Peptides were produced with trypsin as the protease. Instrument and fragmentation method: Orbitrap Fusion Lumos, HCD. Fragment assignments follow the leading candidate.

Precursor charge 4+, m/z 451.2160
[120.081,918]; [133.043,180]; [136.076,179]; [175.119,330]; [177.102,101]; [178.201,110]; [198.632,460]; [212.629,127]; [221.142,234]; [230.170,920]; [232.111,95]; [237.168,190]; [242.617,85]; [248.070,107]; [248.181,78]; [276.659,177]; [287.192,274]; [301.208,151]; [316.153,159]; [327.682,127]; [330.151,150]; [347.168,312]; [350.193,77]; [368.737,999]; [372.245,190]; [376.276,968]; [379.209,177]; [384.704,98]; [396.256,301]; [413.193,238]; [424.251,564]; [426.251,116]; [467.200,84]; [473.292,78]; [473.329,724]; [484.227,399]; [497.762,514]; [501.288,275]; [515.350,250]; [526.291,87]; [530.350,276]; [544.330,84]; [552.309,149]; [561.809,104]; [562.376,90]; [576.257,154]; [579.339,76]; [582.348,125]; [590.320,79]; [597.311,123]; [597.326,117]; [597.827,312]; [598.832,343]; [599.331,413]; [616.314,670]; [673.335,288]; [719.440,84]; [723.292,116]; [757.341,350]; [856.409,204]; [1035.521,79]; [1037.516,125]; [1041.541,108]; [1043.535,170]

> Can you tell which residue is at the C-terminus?
Arginine, R.

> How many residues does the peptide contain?
Number of residues: 13.

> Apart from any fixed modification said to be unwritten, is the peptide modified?
Yes, the following: a TMT 6/10/11-plex tag on the N-terminus, carbamidomethylation on C6 and carbamidomethylation on C8.

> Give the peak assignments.
ion	m/z
y1 +R	175.119
y3 +GD	347.168
y4 +H	484.227
y4^2	242.617
y5 +L	597.311
y6 +C[+57.0215]	757.341
y7 +V	856.409
b1 +[+229.1629]-G	287.192
b2 +H	424.251
b2^2	212.629
b3 +Q	552.309
b3^2	276.659
b4^2 +F	350.193
y4-NH3	467.200
b5-H2O^2	384.704
a2	396.256
internal HQF	413.193
imm F	120.081
imm C(cam)	133.043
intact tag	230.170

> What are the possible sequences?
[+229.1629]-GHQFSC[+57.0215]VC[+57.0215]LHGDR
Match confidence: 0.99

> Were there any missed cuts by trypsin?
No, none.

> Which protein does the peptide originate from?
ATP-dependent RNA helicase DDX1 (Ddx1, Q91VR5), residues 537 to 549.